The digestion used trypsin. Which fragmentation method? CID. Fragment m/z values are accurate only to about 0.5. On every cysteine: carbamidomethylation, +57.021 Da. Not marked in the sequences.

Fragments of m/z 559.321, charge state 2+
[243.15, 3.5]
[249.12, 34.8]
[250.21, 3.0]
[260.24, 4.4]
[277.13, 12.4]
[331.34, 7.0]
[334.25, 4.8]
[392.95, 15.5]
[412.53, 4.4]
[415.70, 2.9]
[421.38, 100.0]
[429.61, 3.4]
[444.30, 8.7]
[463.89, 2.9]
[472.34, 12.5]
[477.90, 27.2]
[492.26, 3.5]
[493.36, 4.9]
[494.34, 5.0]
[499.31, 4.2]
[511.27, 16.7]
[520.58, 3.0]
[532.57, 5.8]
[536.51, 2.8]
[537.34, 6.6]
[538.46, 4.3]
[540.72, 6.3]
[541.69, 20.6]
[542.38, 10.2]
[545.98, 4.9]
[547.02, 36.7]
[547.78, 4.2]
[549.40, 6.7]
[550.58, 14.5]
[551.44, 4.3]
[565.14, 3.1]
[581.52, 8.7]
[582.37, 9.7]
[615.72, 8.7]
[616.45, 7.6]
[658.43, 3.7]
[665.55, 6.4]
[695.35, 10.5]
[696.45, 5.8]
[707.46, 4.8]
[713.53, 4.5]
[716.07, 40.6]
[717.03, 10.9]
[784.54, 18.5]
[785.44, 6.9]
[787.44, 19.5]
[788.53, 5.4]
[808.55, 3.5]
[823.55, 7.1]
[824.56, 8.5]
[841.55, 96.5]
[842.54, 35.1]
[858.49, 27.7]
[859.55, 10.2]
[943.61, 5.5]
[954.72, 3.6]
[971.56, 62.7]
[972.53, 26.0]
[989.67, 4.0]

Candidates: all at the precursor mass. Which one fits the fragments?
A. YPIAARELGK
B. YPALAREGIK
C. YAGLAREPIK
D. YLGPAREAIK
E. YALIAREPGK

D, that is, YLGPAREAIK.

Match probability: 99%
What each peak is:
| m/z | ion |
|---|---|
| 421.38 | y8++ |
| 841.55 | y8 |
| 971.56 | b9 |
| 842.54 | y8 isotope |
| 249.12 | a2 |
| 858.49 | b8 |
| 972.53 | b9 isotope |
| 787.44 | b7 |
| 784.54 | y7 |
| 392.95 | y7++ |
| 550.58 | parent-H2O++ |
| 277.13 | b2 |
| 859.55 | b8 isotope |
| 824.56 | y8-NH3 |
| 616.45 | y5 |
| 823.55 | y8-H2O |
| 331.34 | y3 |
| 785.44 | y7 isotope |
| 943.61 | a9 |
| 788.53 | b7 isotope |
| 334.25 | b3 |
| 260.24 | y2 |
| 658.43 | b6 |